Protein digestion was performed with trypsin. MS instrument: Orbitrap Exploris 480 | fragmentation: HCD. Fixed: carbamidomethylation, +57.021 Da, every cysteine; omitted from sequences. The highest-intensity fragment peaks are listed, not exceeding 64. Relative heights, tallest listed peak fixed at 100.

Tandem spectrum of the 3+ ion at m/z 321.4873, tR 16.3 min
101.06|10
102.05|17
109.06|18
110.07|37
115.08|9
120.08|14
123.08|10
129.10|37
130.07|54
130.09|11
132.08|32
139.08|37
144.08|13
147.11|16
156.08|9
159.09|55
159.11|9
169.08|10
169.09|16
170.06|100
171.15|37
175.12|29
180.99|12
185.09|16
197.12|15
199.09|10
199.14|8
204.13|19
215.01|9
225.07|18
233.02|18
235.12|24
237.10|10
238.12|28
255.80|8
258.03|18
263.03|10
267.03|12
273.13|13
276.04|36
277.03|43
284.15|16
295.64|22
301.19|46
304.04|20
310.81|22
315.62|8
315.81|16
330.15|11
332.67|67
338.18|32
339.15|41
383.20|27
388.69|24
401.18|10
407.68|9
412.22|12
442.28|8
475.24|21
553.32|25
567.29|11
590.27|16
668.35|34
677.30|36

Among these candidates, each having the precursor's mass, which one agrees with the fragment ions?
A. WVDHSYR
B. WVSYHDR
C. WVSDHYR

Option C. Matching the b and y ions to the spectrum gives 6 for A, 6 for B and 9 for C.

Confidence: 99%
Labelled peaks: 175.12 is y1, 338.18 is y2, 475.24 is y3, 238.12 is y3(2+), 590.27 is y4, 295.64 is y4(2+), 677.30 is y5, 339.15 is y5(2+), 388.69 is y6(2+), 330.15 is y5-18(2+), 315.81 is p-17(3+), 110.07 is imm(H), 159.09 is imm(W)